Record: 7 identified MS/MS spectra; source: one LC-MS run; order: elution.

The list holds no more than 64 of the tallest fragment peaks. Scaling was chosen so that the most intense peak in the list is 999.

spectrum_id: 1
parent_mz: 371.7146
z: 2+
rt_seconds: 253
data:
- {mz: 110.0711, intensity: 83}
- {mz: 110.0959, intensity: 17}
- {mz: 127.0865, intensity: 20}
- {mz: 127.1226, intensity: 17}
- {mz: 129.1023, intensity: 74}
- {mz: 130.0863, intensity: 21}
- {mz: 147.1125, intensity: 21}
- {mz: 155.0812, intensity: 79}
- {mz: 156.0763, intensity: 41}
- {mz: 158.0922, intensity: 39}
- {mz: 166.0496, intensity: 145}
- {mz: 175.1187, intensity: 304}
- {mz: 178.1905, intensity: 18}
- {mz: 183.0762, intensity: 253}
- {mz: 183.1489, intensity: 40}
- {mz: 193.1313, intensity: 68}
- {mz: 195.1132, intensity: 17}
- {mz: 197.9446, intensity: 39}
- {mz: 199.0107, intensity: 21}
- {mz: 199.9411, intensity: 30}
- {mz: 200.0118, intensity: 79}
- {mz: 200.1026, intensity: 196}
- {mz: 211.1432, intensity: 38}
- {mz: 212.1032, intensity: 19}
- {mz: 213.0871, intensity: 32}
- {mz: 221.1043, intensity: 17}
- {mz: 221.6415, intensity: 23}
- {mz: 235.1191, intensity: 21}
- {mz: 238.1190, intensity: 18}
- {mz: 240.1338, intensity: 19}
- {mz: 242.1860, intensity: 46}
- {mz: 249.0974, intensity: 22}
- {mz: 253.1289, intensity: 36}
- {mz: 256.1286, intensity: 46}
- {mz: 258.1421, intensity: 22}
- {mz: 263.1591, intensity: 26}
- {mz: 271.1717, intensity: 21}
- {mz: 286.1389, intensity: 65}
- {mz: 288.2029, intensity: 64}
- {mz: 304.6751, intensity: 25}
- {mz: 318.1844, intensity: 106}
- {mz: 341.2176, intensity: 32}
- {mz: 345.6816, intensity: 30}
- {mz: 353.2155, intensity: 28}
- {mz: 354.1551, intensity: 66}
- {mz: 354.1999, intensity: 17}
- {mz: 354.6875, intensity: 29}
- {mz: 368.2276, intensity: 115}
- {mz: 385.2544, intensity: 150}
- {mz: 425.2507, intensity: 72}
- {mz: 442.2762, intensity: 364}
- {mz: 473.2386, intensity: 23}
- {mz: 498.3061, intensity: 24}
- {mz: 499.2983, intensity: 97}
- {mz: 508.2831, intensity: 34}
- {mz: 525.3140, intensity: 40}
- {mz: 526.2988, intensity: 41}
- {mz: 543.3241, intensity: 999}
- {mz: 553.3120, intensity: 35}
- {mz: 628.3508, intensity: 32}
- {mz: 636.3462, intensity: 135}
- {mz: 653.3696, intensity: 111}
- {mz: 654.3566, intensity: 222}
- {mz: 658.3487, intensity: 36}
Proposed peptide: AQTGPLR
Confidence: confident
Not ruled out: nothing close
Modified residues: none; Error: +1.8 ppm; Bond coverage: 5 of 6; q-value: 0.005; Order not fixed by the main ion series: A1-Q2
Interpreted peaks: 175.1187 = y1, 288.2029 = y2, 385.2544 = y3, 442.2762 = y4, 221.6415 = y4 2+, 543.3241 = y5, 200.1026 = b2, 158.0922 = y1-NH3, 368.2276 = y3-NH3, 425.2507 = y4-NH3, 525.3140 = y5-H2O, 526.2988 = y5-NH3, 263.1591 = y5-H2O 2+, 653.3696 = y6-H2O, 654.3566 = y6-NH3, 183.0762 = b2-NH3, 127.0865 = int GP-CO, 155.0812 = int GP, 183.1489 = int PL-CO, 211.1432 = int PL, 238.1190 = int TGP-H2O, 256.1286 = int TGP

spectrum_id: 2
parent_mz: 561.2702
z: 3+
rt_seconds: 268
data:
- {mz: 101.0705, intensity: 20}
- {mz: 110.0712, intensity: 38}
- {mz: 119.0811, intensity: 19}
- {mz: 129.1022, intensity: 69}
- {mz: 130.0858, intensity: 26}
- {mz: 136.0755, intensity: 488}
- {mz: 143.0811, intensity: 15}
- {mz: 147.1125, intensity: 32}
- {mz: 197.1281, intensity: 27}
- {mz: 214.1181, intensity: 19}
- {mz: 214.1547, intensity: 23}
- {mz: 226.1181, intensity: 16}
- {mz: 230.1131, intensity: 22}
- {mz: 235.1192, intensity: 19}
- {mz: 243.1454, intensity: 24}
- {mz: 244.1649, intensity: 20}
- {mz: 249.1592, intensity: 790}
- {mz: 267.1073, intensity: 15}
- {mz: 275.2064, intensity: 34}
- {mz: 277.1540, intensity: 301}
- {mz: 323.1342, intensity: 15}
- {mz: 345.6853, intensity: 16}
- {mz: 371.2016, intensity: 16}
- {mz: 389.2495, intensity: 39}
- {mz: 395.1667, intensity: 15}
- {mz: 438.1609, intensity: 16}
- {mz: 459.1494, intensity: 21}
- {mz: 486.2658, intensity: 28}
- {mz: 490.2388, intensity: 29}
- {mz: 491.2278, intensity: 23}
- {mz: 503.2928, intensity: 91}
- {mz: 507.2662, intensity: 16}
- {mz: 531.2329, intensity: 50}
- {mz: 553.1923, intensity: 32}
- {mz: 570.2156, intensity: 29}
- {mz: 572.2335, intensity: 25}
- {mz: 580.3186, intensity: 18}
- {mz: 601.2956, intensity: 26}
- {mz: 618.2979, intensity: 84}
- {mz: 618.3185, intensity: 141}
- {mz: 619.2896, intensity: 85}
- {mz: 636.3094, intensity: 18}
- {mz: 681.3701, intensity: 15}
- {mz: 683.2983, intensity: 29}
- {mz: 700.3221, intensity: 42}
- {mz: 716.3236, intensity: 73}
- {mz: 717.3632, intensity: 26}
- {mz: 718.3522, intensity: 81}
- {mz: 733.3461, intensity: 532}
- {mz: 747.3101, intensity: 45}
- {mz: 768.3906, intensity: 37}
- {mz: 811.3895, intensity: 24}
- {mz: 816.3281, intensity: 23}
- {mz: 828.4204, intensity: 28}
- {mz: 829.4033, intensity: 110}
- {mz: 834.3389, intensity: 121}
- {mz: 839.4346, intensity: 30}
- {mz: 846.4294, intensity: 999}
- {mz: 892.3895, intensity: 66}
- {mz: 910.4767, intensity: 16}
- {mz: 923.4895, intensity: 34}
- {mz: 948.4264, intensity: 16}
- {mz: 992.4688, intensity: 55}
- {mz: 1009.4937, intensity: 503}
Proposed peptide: QIEHQVLSSEC[Carbamidomethyl]HSK
Confidence: probable
Not ruled out: nothing close
Modified residues: carbamidomethylation on C11; Error: -0.1 ppm; Bond coverage: 6 of 13; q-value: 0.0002; Order not fixed by the main ion series: Q1-Q5, V6-L7, S9-E10, H12-S13
Interpreted peaks: 147.1125 = y1, 371.2016 = y3, 531.2329 = y4, 747.3101 = y6, 834.3389 = y7, 636.3094 = b5, 129.1022 = y1-H2O, 130.0858 = y1-NH3, 816.3281 = y7-H2O, 490.2388 = b4-H2O, 491.2278 = b4-NH3, 618.2979 = b5-H2O, 717.3632 = b6-H2O, 718.3522 = b6-NH3, 716.3236 = b12-NH3 2+, 101.0705 = a1, 214.1547 = a2, 110.0712 = immonium H

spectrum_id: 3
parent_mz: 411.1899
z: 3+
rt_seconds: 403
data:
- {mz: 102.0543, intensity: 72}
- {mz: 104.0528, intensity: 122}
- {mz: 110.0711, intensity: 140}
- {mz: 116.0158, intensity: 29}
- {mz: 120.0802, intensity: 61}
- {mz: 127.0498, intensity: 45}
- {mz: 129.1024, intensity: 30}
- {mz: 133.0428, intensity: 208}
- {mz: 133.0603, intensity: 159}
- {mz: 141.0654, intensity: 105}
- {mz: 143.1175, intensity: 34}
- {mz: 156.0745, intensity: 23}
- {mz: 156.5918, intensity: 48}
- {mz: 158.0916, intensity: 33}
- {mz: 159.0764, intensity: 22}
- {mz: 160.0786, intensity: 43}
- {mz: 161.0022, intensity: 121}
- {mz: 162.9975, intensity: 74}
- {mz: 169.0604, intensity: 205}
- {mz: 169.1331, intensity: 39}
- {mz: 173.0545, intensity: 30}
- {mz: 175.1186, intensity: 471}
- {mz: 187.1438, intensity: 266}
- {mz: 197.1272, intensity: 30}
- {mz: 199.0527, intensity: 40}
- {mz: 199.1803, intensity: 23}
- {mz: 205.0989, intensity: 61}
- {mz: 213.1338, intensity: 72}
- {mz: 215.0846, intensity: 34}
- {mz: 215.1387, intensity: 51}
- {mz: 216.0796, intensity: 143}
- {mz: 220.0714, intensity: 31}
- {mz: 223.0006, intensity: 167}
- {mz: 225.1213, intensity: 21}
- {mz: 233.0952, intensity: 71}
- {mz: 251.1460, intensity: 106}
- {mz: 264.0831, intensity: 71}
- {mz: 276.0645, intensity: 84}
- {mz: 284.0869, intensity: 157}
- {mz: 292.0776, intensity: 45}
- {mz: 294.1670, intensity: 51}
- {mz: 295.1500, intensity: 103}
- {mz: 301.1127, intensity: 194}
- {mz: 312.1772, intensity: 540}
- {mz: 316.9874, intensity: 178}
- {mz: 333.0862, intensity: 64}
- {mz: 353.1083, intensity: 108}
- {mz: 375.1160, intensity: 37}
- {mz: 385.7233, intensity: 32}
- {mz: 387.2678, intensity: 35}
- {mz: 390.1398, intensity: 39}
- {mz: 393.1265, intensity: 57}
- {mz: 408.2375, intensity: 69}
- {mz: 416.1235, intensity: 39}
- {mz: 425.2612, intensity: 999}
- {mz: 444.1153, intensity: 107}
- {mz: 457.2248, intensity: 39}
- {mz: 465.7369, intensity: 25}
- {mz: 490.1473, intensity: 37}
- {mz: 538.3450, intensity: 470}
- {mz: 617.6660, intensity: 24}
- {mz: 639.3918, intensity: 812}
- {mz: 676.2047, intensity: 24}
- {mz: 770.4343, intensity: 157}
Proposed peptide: EGDC[Carbamidomethyl]MTIIHR
Confidence: confident
Not ruled out: nothing close
Modified residues: carbamidomethylation on C4; Error: -0.5 ppm; Bond coverage: 7 of 9; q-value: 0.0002; Order not fixed by the main ion series: E1-D3
Interpreted peaks: 175.1186 = y1, 312.1772 = y2, 156.5918 = y2 2+, 425.2612 = y3, 213.1338 = y3 2+, 538.3450 = y4, 639.3918 = y5, 770.4343 = y6, 385.7233 = y6 2+, 465.7369 = y7 2+, 158.0916 = y1-NH3, 294.1670 = y2-H2O, 295.1500 = y2-NH3, 408.2375 = y3-NH3, 457.2248 = y7-NH3 2+, 169.0604 = b2-H2O, 284.0869 = b3-H2O, 444.1153 = b4-H2O, 676.2047 = b6-H2O, 102.0543 = a1, 159.0764 = a2, 173.0545 = int GD, 187.1438 = int TI-CO, 197.1272 = int TI-H2O, 205.0989 = int MT-CO, 215.0846 = int MT-H2O, 215.1387 = int TI, 233.0952 = int MT, 264.0831 = int C[Carbamidomethyl]M-CO, 276.0645 = int DC[Carbamidomethyl], 292.0776 = int C[Carbamidomethyl]M, 333.0862 = int GDC[Carbamidomethyl], 375.1160 = int C[Carbamidomethyl]MT-H2O, 393.1265 = int C[Carbamidomethyl]MT, 104.0528 = immonium M, 110.0711 = immonium H, 133.0428 = immonium C(cam)

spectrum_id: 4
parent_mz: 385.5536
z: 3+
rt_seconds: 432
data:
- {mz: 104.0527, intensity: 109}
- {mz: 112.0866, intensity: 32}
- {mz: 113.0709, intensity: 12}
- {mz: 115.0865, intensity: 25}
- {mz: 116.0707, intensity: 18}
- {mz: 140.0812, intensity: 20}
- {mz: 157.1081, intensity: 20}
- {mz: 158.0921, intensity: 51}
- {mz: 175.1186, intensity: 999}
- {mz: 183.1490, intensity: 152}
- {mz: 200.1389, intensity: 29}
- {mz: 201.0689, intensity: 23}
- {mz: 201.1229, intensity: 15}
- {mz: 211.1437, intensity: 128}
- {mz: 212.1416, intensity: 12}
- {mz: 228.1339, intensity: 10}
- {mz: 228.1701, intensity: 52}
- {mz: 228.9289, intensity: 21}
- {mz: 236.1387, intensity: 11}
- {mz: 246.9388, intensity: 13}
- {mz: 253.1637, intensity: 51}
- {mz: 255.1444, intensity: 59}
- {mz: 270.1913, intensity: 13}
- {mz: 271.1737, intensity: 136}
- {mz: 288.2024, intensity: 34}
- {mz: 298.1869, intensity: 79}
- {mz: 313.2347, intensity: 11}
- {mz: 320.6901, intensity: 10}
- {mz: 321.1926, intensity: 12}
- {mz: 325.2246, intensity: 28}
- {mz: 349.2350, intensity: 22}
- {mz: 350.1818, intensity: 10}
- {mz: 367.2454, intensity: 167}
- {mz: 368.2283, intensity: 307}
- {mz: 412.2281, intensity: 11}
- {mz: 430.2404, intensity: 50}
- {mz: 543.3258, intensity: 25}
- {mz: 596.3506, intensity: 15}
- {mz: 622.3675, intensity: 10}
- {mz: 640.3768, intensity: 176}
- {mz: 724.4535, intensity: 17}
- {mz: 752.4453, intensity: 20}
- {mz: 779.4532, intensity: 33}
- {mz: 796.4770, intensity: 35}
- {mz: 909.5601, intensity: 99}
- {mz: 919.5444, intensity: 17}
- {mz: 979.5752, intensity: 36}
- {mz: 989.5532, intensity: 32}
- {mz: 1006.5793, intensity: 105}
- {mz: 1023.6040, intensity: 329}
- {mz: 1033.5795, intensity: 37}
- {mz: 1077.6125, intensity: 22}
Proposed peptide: MNLRPLGTPR
Confidence: confident
Not ruled out: nothing close
Modified residues: none; Error: -0.0 ppm; Bond coverage: 7 of 9; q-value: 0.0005; Order not fixed by the main ion series: G7-P9
Interpreted peaks: 175.1186 = y1, 430.2404 = y4, 543.3258 = y5, 640.3768 = y6, 320.6901 = y6 2+, 796.4770 = y7, 909.5601 = y8, 1023.6040 = y9, 157.1081 = y1-H2O, 158.0921 = y1-NH3, 255.1444 = y2-NH3, 412.2281 = y4-H2O, 622.3675 = y6-H2O, 779.4532 = y7-NH3, 1006.5793 = y9-NH3, 183.1490 = int PL-CO, 200.1389 = int NL-CO, 211.1437 = int PL, 228.1339 = int NL, 270.1913 = int LR, 367.2454 = int LRP, 104.0527 = immonium M, 112.0866 = immonium R-NH3

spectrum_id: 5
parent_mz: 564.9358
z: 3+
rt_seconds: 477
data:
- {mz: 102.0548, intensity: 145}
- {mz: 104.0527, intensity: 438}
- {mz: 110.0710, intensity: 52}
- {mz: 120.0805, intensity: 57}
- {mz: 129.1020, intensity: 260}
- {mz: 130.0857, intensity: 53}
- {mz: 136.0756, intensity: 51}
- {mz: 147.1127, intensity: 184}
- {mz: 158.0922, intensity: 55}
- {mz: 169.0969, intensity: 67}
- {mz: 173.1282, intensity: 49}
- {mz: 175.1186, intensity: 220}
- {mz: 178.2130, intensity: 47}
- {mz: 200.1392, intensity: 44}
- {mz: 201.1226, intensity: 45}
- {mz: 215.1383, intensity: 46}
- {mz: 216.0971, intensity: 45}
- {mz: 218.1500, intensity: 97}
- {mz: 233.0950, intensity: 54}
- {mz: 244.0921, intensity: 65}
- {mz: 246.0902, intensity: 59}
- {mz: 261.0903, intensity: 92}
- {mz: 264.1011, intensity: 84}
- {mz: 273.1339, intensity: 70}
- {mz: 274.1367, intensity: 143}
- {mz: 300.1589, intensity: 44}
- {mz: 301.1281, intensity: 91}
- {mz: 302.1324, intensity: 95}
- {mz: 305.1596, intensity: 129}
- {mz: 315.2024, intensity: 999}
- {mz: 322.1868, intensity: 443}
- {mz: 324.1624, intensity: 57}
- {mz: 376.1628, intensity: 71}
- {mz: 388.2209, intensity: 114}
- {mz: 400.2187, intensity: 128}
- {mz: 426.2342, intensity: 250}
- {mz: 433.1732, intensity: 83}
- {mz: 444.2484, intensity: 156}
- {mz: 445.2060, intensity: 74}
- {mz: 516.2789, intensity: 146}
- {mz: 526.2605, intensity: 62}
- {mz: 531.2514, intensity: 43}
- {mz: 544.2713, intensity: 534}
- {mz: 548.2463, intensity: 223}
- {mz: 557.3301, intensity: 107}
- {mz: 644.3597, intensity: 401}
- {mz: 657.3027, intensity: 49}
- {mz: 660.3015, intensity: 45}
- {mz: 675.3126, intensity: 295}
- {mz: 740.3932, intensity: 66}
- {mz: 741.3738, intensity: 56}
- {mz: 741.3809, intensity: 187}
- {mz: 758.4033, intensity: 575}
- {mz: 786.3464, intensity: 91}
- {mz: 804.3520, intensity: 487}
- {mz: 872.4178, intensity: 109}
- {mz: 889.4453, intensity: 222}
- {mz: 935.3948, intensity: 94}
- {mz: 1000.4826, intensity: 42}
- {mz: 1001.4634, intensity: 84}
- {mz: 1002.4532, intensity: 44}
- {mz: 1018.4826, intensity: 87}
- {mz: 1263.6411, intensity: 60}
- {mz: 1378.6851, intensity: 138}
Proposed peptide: SGKDGVMEMNSIEPAK
Confidence: confident
Not ruled out: nothing close
Modified residues: none; Error: -0.2 ppm; Bond coverage: 11 of 15; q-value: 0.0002; Order not fixed by the main ion series: S1-G5
Interpreted peaks: 147.1127 = y1, 218.1500 = y2, 315.2024 = y3, 444.2484 = y4, 557.3301 = y5, 644.3597 = y6, 758.4033 = y7, 889.4453 = y8, 1018.4826 = y9, 445.2060 = b5, 544.2713 = b6, 675.3126 = b7, 804.3520 = b8, 935.3948 = b9, 129.1020 = y1-H2O, 130.0857 = y1-NH3, 200.1392 = y2-H2O, 201.1226 = y2-NH3, 426.2342 = y4-H2O, 740.3932 = y7-H2O, 741.3809 = y7-NH3, 872.4178 = y8-NH3, 1000.4826 = y9-H2O, 1001.4634 = y9-NH3, 526.2605 = b6-H2O, 657.3027 = b7-H2O, 786.3464 = b8-H2O, 516.2789 = a6, 169.0969 = int PA, 233.0950 = int ME-CO, 246.0902 = int MN, 261.0903 = int ME, 400.2187 = int KDGV, 102.0548 = immonium E, 104.0527 = immonium M

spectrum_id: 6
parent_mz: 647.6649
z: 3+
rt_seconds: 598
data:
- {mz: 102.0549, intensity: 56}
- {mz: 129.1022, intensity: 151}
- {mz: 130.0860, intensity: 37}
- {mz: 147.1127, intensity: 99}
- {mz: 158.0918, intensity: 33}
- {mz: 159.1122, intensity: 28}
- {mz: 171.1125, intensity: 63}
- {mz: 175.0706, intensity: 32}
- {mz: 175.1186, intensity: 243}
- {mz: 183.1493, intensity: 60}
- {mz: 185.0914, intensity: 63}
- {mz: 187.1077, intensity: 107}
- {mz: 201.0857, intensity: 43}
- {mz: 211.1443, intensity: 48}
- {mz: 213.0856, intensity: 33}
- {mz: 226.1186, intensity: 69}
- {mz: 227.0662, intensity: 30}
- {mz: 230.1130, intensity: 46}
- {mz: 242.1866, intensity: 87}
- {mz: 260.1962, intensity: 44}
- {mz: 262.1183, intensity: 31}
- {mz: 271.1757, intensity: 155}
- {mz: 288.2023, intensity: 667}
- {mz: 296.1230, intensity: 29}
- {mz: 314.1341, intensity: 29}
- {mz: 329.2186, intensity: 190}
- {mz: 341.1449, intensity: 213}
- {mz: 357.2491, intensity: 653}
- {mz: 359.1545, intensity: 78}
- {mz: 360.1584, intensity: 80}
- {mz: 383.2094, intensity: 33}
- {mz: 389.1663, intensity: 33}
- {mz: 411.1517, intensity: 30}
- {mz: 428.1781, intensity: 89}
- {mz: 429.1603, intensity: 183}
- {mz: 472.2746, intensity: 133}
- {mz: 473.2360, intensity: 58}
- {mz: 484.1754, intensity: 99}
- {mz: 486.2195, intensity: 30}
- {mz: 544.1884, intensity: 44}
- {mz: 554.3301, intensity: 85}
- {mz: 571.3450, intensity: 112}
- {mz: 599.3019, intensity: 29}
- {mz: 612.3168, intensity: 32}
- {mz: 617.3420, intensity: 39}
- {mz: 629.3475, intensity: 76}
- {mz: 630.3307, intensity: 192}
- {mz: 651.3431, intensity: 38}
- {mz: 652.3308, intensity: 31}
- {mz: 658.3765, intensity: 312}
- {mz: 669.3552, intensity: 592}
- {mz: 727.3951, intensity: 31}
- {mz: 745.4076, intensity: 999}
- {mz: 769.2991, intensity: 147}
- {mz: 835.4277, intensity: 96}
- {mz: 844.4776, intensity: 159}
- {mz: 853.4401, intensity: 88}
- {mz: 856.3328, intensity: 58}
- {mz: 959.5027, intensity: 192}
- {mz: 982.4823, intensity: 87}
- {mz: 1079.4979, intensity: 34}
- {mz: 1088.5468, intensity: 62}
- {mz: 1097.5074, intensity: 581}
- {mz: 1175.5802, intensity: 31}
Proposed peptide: KLSPQDPSEDVSSVDPLK
Confidence: confident
Not ruled out: nothing close
Modified residues: none; Error: -0.5 ppm; Bond coverage: 15 of 17; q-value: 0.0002; Order not fixed by the main ion series: K1-L2, P4-Q5
Interpreted peaks: 147.1127 = y1, 260.1962 = y2, 357.2491 = y3, 472.2746 = y4, 571.3450 = y5, 658.3765 = y6, 745.4076 = y7, 844.4776 = y8, 959.5027 = y9, 1088.5468 = y10, 1175.5802 = y11, 242.1866 = b2, 329.2186 = b3, 554.3301 = b5, 669.3552 = b6, 853.4401 = b8, 982.4823 = b9, 1097.5074 = b10, 129.1022 = y1-H2O, 130.0860 = y1-NH3, 727.3951 = y7-H2O, 651.3431 = b6-H2O, 652.3308 = b6-NH3, 835.4277 = b8-H2O, 1079.4979 = b10-H2O, 159.1122 = int VS-CO, 175.0706 = int SS, 183.1493 = int PL-CO, 185.0914 = int SP, 187.1077 = int VS, 211.1443 = int PL, 213.0856 = int DP, 226.1186 = int PQ, 296.1230 = int PSE-H2O, 314.1341 = int PSE, 341.1449 = int PQD, 389.1663 = int DVSS, 428.1781 = int SPQD, 429.1603 = int DPSE, 102.0549 = immonium E

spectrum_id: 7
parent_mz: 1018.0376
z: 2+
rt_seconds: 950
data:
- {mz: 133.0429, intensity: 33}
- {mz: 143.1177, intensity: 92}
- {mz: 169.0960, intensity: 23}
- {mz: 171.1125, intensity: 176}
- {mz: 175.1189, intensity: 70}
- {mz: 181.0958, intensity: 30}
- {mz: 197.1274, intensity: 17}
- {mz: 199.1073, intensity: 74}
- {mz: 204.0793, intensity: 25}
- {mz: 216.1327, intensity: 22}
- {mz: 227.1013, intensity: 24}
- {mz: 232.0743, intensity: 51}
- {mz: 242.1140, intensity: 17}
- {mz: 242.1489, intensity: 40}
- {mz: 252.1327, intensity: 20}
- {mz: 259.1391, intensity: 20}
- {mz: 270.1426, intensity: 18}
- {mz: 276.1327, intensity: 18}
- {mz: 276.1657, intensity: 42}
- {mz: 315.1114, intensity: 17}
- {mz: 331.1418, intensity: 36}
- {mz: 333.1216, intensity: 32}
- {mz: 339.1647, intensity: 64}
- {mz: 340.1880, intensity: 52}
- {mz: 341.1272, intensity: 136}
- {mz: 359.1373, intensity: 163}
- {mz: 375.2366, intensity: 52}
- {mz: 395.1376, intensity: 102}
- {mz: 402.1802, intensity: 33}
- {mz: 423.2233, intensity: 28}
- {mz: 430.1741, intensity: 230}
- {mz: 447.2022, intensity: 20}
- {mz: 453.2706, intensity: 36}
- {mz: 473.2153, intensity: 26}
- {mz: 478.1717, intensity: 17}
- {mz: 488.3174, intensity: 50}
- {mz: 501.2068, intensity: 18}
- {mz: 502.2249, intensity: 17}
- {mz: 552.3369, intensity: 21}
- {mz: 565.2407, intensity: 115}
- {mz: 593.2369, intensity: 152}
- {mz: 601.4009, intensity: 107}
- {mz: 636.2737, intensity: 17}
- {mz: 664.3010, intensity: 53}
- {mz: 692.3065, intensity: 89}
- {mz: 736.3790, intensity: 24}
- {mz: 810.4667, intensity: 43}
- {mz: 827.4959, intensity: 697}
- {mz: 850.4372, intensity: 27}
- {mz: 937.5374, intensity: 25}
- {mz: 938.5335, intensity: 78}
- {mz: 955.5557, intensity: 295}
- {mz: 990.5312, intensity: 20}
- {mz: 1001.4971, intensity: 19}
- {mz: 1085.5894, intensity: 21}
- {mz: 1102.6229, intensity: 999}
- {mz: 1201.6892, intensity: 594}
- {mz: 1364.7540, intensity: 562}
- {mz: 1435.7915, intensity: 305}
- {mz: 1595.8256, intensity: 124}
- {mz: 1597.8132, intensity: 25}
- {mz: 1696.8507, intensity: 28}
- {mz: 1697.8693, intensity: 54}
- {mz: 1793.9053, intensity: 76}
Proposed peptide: GLAPTC[Carbamidomethyl]AYVFQPELLVTR
Confidence: confident
Not ruled out: nothing close
Modified residues: carbamidomethylation on C6; Error: -0.1 ppm; Bond coverage: 14 of 17; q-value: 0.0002; Order not fixed by the main ion series: G1-L2, P4-T5, P12-E13
Interpreted peaks: 175.1189 = y1, 276.1657 = y2, 375.2366 = y3, 488.3174 = y4, 601.4009 = y5, 827.4959 = y7, 955.5557 = y8, 1102.6229 = y9, 1201.6892 = y10, 1364.7540 = y11, 1435.7915 = y12, 1595.8256 = y13, 1793.9053 = y15, 171.1125 = b2, 242.1489 = b3, 259.1391 = y2-NH3, 810.4667 = y7-NH3, 937.5374 = y8-H2O, 938.5335 = y8-NH3, 1085.5894 = y9-NH3, 143.1177 = a2, 169.0960 = int AP, 181.0958 = int PT-H2O, 199.1073 = int PT, 204.0793 = int C[Carbamidomethyl]A-CO, 227.1013 = int PE, 232.0743 = int C[Carbamidomethyl]A, 252.1327 = int APT-H2O, 270.1426 = int APT, 276.1327 = int FQ, 315.1114 = int TC[Carbamidomethyl]A-H2O, 333.1216 = int TC[Carbamidomethyl]A, 340.1880 = int PEL, 341.1272 = int PTC[Carbamidomethyl]-H2O, 359.1373 = int PTC[Carbamidomethyl], 395.1376 = int C[Carbamidomethyl]AY, 430.1741 = int APTC[Carbamidomethyl], 453.2706 = int PELL, 502.2249 = int FQPE, 552.3369 = int PELLV, 593.2369 = int PTC[Carbamidomethyl]AY, 692.3065 = int PTC[Carbamidomethyl]AYV, 133.0429 = immonium C(cam)

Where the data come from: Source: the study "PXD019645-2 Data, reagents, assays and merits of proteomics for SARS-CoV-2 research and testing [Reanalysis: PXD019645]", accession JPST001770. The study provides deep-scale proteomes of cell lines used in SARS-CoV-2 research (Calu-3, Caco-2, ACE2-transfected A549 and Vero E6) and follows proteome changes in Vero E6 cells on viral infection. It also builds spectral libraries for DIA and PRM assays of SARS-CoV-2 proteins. The digestion used trypsin. The experiment used Orbitrap Fusion Lumos as its mass spectrometer.